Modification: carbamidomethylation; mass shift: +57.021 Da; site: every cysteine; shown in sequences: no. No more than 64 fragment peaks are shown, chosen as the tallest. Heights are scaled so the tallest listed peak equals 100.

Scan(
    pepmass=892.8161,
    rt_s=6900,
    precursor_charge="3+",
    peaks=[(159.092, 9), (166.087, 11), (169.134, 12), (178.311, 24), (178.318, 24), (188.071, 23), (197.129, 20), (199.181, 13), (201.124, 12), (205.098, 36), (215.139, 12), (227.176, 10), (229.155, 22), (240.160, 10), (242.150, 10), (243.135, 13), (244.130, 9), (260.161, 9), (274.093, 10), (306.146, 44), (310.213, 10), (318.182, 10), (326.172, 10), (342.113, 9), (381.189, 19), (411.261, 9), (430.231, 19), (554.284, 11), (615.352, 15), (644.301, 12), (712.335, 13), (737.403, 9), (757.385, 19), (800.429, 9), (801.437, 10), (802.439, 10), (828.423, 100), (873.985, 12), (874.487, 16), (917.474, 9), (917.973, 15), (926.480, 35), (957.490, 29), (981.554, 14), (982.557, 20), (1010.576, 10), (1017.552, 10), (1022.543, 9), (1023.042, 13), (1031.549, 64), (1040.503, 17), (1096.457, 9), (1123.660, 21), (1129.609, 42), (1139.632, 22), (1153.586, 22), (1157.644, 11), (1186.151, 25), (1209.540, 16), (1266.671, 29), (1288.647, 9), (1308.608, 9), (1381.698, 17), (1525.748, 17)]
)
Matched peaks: 205.098 -> y1 +W; 306.146 -> y2 +T; 615.352 -> y5 +PVI; 1010.576 -> b9; 1123.660 -> b10 +I; 926.480 -> b17^2; 1031.549 -> b19^2 +PL; 1129.609 -> b21^2 +PV; 1186.151 -> b22^2 +I; 917.474 -> b17-H2O^2; 917.973 -> b17-NH3^2; 1022.543 -> b19-H2O^2; 1023.042 -> b19-NH3^2; 310.213 -> int LPV; 326.172 -> int DIP; 411.261 -> int PVIT; 159.092 -> immonium W
Likeliest peptide: KVQVGQRVDIPCNAQGTPLPVITW (confidence 90%)
Mass error: +1.8 ppm | Intensity explained: 33% | Cleavages seen: 7 of 23 | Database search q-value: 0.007 | Protein's organism: Homo sapiens

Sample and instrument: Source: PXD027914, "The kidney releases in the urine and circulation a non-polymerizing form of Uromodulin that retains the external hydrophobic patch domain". The material is from Homo sapiens. The digesting enzyme was chymotrypsin. Fragmentation: HCD.